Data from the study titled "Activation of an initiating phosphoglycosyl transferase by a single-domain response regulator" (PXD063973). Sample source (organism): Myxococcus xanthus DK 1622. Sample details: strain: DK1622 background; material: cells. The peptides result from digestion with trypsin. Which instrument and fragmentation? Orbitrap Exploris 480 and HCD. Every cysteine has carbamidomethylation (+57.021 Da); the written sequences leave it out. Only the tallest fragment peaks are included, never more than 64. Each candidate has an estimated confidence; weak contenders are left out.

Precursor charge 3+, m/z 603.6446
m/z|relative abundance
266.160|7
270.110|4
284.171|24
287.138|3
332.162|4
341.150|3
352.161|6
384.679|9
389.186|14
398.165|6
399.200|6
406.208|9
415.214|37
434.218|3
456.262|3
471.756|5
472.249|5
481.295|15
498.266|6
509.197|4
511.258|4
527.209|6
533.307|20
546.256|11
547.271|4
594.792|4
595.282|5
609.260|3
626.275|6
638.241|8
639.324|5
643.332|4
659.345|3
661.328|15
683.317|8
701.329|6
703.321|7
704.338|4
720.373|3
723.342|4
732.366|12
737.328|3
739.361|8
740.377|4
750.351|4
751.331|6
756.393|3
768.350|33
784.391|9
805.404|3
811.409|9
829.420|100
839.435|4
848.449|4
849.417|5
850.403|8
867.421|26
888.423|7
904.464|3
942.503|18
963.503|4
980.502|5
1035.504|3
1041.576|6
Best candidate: LQGPDQEVLPAYVDHK
Probability correct: 0.99
Runners-up: none in contention
Formula: C81H125N21O26
Theoretical neutral mass: 1807.9105 Da
Precursor error: +0.8 ppm
Backbone bonds with an ion: 9 of 15
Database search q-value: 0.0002
From protein: Uncharacterized protein (MXAN_4211, Q1D4N7)
Location: 194-209
Protein's organism: Myxococcus xanthus
Interpreted peaks:
ion	m/z
y2	284.171
y3	399.200
y4	498.266
y5	661.328
y6	732.366
y7	829.420
y7++	415.214
y8	942.503
y8++	471.756
y9	1041.576
y14++	784.391
b7	768.350
b8	867.421
b9	980.502
y2-H2O	266.160
y7-H2O	811.409
y7-H2O++	406.208
b7-NH3	751.331
b8-H2O	849.417
b8-NH3	850.403
int(GPD)	270.110
int(PAY)	332.162
int(VDH)	352.161
int(QGPD)	398.165
int(PAYVD)	546.256
int(PAYVDH)	683.317